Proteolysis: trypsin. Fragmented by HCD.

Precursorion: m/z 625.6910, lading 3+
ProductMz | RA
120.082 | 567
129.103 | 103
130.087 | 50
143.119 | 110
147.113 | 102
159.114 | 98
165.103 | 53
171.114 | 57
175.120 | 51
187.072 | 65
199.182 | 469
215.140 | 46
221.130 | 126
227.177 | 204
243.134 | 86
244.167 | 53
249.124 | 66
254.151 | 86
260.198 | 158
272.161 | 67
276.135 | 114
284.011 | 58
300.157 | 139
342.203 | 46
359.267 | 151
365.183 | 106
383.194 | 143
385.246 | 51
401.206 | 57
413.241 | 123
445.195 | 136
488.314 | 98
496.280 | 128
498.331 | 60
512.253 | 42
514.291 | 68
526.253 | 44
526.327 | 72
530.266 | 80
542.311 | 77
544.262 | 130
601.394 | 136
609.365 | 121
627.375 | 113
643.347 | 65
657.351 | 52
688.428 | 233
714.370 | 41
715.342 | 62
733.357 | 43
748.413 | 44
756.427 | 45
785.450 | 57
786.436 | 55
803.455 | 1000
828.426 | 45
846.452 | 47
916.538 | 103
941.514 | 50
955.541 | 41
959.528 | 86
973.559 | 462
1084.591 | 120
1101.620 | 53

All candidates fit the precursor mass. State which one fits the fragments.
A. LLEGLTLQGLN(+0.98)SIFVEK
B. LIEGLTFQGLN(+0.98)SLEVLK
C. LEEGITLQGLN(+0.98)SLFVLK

B (LIEGLTFQGLN(+0.98)SLEVLK). Compare the matched b and y ions: 5 for A, 15 for B and 5 for C.

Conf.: 99%
Assignments:
* 147.11 = y_1+
* 260.20 = y_2+
* 359.27 = y_3+
* 488.31 = y_4+
* 601.39 = y_5+
* 688.43 = y_6+
* 803.46 = y_7+
* 916.54 = y_8+
* 973.56 = y_9+
* 1101.62 = y_10+
* 227.18 = b_2+
* 413.24 = b_4+
* 526.33 = b_5+
* 627.38 = b_6+
* 959.53 = b_9+
* 129.10 = y_1-H2O+
* 130.09 = y_1-NH3+
* 785.45 = y_7-H2O+
* 1084.59 = y_10-NH3+
* 542.31 = y_10-H2O++
* 609.37 = b_6-H2O+
* 756.43 = b_7-H2O+
* 941.51 = b_9-H2O+
* 199.18 = a_2+
* 385.25 = a_4+
* 498.33 = a_5+
* 143.12 = int GL-CO
* 171.11 = int GL
* 187.07 = int EG
* 215.14 = int LT
* 221.13 = int TF-CO
* 243.13 = int IE
* 249.12 = int TF
* 254.15 = int GLT-H2O
* 272.16 = int GLT
* 276.14 = int FQ
* 300.16 = int IEG
* 342.20 = int LEV
* 401.21 = int EGLT
* 445.20 = int N(+0.98)SLE
* 120.08 = immonium F